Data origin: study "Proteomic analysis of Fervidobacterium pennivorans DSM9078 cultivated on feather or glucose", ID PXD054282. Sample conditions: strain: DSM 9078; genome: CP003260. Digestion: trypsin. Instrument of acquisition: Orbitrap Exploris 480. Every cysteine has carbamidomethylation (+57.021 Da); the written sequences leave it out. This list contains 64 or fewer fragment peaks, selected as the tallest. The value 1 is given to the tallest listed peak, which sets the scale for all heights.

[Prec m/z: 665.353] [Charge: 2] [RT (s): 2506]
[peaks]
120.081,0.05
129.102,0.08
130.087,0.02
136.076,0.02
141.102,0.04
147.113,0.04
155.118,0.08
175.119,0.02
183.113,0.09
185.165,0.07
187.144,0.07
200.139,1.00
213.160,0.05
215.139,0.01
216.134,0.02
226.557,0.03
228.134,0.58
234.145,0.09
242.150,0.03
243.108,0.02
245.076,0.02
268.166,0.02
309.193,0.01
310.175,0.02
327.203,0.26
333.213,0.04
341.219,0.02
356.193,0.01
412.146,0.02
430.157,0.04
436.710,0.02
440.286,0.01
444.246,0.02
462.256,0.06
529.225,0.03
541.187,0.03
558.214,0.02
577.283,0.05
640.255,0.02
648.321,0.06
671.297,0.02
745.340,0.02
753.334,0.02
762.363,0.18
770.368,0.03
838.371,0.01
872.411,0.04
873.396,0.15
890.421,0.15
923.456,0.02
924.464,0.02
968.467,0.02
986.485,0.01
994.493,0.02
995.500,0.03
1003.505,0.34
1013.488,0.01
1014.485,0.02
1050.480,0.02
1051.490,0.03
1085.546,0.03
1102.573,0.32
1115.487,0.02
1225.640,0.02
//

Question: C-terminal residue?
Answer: Lysine, symbol K.

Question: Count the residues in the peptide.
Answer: The peptide is 12 residues long.

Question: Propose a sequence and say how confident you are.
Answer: NIVLQNADEVSK [high]

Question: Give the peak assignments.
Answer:
147.11: y1
234.15: y2
333.21: y3
462.26: y4
577.28: y5
648.32: y6
762.36: y7
890.42: y8
1003.51: y9
1102.57: y10
228.13: b2
327.20: b3
440.29: b4
129.10: y1-18
130.09: y1-17
216.13: y2-18
444.25: y4-18
745.34: y7-17
872.41: y8-18
873.40: y8-17
436.71: y8-18(2+)
986.49: y9-17
1085.55: y10-17
309.19: b3-18
310.18: b3-17
200.14: a2
185.17: internal-IV-28
213.16: internal-IV
242.15: internal-LQ
243.11: internal-QN
245.08: internal-DE
341.22: internal-VLQ
356.19: internal-LQN
430.16: internal-NADE

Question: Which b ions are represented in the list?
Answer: b2, b3 and b4.